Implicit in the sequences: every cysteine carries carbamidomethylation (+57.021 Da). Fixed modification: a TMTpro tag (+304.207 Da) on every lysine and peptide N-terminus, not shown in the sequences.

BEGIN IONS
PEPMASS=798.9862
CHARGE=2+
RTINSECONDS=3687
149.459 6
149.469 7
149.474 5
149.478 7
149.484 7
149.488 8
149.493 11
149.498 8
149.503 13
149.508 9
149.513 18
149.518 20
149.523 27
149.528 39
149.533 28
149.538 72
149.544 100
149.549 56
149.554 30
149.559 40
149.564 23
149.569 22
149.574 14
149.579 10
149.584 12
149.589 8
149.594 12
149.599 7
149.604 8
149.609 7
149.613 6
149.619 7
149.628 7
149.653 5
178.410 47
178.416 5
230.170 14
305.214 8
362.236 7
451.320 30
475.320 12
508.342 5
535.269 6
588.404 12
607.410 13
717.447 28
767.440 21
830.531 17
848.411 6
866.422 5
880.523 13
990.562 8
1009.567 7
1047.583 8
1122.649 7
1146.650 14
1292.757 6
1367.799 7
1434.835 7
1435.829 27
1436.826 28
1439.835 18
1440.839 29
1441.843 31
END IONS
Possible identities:
- GLLEICGVK - near certain
Formula: C59[13C]14H127N13[15N]4O19S | Calculated monoisotopic mass: 1595.9566 Da | Precursor error: +0.8 ppm | Matched intensity: 19% | Peptide ends: one end was not made by the enzyme
Peak assignments: [(305.214, "tag ion"), (362.236, "b1"), (451.320, "y1"), (475.320, "b2"), (588.404, "b3"), (607.410, "y3"), (717.447, "b4"), (767.440, "y4"), (830.531, "b5"), (880.523, "y5"), (990.562, "b6"), (1009.567, "y6"), (1047.583, "b7"), (1122.649, "y7"), (1146.650, "b8")]

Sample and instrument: Derived from Homo sapiens. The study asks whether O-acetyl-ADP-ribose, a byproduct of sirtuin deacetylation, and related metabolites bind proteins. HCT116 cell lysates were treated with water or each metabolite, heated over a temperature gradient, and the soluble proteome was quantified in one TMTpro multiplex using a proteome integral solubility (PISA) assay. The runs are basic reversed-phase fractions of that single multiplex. Conditions of this sample: strain: HCT116; material: cell lysate; extract: soluble fraction after 48-58 °C heat gradient; multiplexed treatments: water control, O-acetyl-ADP-ribose, ADP-ribose, nicotinamide, NAD, AMP (1 mM each). Protease for the digest: trypsin. Acquired on Orbitrap Fusion Lumos with HCD.